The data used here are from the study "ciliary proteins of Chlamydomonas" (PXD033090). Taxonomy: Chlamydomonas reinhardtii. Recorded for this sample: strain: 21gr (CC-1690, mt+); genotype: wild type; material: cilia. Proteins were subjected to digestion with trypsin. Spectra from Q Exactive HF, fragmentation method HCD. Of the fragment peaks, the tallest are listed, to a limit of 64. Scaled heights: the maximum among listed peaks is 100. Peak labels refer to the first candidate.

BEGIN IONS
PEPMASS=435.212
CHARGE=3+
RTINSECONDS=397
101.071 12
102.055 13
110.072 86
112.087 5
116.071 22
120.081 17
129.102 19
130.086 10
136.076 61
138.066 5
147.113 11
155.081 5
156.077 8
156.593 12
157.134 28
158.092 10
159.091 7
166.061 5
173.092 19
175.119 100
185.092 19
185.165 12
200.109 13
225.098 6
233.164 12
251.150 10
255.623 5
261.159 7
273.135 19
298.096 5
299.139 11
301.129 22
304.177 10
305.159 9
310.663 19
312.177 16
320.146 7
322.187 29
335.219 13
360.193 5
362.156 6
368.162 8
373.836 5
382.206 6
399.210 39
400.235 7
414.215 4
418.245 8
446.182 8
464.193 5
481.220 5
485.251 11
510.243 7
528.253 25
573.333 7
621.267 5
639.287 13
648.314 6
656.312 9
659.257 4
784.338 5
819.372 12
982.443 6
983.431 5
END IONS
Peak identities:
101.071 immonium Q
102.055 immonium E
110.072 immonium H
112.087 immonium R-17
136.076 immonium Y
156.593 y2^2
157.134 a2
158.092 y1-17
175.119 y1
200.109 y3^2
225.098 int(SH)
251.150 int(LH)
255.623 y4-18^2
273.135 int(HY-28)
301.129 int(HY)
304.177 b3-18
312.177 y2
320.146 y5-17^2
322.187 b3
373.836 y8^3
399.210 y3
414.215 int(LHY)
464.193 int(HYY)
485.251 b4
510.243 y4-18
528.253 y4
639.287 y5-17
648.314 b5
656.312 y5
819.372 y6
982.443 y7
Suggested sequence: ALHYYQESHR (0.99)
Formula: C58H82N18O17
Monoisotopic mass: 1302.6105 Da
Precursor neutral mass: 1302.614 Da